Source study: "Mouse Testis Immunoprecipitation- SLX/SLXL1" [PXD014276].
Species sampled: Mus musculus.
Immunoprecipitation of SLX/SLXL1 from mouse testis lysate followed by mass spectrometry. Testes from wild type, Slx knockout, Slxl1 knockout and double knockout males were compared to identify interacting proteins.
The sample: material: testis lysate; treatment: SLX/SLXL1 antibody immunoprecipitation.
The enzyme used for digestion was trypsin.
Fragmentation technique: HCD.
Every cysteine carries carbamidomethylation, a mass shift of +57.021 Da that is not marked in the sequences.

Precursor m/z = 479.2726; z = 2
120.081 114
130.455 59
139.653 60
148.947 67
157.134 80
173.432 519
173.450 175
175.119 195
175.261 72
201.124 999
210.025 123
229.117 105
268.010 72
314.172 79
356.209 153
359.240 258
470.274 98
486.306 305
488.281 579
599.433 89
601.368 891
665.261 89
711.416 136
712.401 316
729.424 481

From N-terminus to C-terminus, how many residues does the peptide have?
It has 8 residues.

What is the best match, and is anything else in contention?
DLQIEALR
Estimated confidence: 0.99

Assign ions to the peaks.
175.119 = y1, 359.240 = y3, 488.281 = y4, 601.368 = y5, 729.424 = y6, 229.117 = b2, 470.274 = y4-H2O, 711.416 = y6-H2O, 712.401 = y6-NH3, 356.209 = y6-H2O^2, 201.124 = a2, 314.172 = internal-IEA

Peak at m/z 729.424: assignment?
Ion y6 is the peak at m/z 729.424: the last 6 residues (QIEALR), charge 1+.

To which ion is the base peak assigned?
The signal at m/z 201.124 corresponds to a2, namely the first 2 residues (DL), charge 1+, minus CO.

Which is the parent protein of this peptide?
RIMS-binding protein 3 (Rimbp3, Q3V0F0), residues 466 to 473.

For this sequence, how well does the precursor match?
The mass error is +1.6 ppm, as the calculated m/z is 479.2718.